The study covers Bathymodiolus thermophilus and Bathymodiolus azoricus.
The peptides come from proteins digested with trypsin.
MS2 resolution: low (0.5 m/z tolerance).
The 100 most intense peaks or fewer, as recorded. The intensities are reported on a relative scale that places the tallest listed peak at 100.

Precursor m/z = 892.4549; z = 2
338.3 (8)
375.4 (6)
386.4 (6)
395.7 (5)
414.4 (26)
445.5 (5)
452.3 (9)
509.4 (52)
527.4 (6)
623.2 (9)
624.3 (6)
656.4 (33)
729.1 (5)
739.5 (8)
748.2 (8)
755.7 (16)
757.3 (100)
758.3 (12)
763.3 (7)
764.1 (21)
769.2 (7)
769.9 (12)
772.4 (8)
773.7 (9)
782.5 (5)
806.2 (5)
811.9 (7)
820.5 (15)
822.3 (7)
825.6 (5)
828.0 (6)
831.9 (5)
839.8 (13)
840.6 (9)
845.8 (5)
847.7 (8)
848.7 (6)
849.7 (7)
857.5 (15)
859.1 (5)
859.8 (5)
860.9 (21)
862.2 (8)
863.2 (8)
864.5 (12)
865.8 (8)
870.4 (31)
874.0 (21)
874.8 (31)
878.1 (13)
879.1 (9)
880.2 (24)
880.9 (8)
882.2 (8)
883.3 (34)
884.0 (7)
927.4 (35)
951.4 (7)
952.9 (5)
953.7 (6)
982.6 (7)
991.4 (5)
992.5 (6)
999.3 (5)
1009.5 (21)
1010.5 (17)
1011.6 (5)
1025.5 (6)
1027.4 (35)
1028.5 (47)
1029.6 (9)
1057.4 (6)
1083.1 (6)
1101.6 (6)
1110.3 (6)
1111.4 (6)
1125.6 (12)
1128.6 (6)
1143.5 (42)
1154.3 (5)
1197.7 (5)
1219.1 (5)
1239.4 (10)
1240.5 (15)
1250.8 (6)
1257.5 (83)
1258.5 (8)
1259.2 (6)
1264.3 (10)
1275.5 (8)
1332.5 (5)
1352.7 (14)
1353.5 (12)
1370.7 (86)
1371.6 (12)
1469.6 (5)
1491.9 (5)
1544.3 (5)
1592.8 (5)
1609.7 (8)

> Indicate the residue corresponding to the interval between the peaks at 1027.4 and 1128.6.
The spacing comes out at 101.2. That corresponds to threonine (T), residue mass 101.0.

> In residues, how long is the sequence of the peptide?
Residue count: 18.

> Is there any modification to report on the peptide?
Nope.

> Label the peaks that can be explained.
338.3 [y2 +YR] | 452.3 [y4 +GG] | 656.4 [y6 +FG] | 757.3 [y7 +T] | 870.4 [y8 +I] | 927.4 [y9 +G] | 1028.5 [y10 +T] | 1143.5 [y11 +D] | 1257.5 [y12 +N] | 1370.7 [y13 +L] | 764.1 [y15++ +GV] | 820.5 [y16++ +L] | 414.4 [b5] | 527.4 [b6 +L] | 857.5 [b9 +NDT] | 1027.4 [b11 +GI] | 1128.6 [b12 +T] | 1609.7 [b17] | 1352.7 [y13-H2O] | 623.2 [b7-H2O] | 1009.5 [b11-H2O] | 1592.8 [b17-NH3] | 509.4 [y5 or b6-H2O] | 883.3 [p-H2O++] | 758.3 [y7 isotope] | 1029.6 [y10 isotope] | 1353.5 [y13-H2O isotope] | 1371.6 [y13 isotope]

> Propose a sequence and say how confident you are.
SGLGVLNDTGITFGGGYR [confident]

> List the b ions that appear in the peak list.
b5, b6, b9, b11, b12 and b17.